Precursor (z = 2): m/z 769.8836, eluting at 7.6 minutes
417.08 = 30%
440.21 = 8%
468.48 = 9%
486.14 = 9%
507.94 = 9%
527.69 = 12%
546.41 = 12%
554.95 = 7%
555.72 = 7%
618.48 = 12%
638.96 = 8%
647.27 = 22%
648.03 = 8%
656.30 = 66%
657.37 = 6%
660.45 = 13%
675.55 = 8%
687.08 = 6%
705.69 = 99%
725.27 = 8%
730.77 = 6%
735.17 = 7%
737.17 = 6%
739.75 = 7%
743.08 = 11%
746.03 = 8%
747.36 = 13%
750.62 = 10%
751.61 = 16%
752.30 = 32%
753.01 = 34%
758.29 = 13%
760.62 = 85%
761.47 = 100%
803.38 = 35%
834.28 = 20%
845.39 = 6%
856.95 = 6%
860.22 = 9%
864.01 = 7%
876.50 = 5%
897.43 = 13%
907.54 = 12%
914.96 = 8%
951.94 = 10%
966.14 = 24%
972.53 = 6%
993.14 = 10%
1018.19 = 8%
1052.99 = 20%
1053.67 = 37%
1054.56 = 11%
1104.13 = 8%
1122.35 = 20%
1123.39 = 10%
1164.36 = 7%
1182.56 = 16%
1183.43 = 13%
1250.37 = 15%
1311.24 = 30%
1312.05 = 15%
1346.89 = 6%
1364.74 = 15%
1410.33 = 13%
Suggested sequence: KVEESYQEEKNR - high
Elemental formula: C64H103N19O25
Theoretical neutral mass: 1537.7372 Da
Matched intensity: 52%
Bond coverage: 10 of 11
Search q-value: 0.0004
Precursor neutral mass: 1537.753 Da
Peak assignments:
- y3, 417.08
- y4, 546.41
- y6, 803.38
- y7, 966.14
- y8, 1053.67
- y9, 1182.56
- y10, 1311.24
- y10++, 656.30
- y11, 1410.33
- y11++, 705.69
- b4, 486.14
- b8, 993.14
- b9, 1122.35
- b10, 1250.37
- b11, 1364.74
- y9-H2O, 1164.36
- b5-H2O, 554.95
- parent-H2O++, 760.62
- y8 iso1, 1054.56
- b9 iso1, 1123.39
- y9 iso1, 1183.43
- y10 iso1, 1312.05

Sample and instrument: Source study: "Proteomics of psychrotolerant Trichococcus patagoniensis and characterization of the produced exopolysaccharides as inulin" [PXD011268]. Source species: Trichococcus patagoniensis. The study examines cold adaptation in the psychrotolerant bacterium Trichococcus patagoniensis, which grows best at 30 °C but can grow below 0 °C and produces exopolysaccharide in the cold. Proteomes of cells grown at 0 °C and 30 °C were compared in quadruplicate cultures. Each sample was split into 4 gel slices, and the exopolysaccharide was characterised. Experimental condition: strain: DSM 18806T; material: cells; treatment: growth at 0 °C; extract: French press lysate, in-gel tryptic digest; fraction: gel slice b. Peptides were generated by digestion with trypsin. Fragmentation by CID; spectra measured on LTQ Orbitrap. Fragment masses are of low resolution, good to about 0.5 m/z.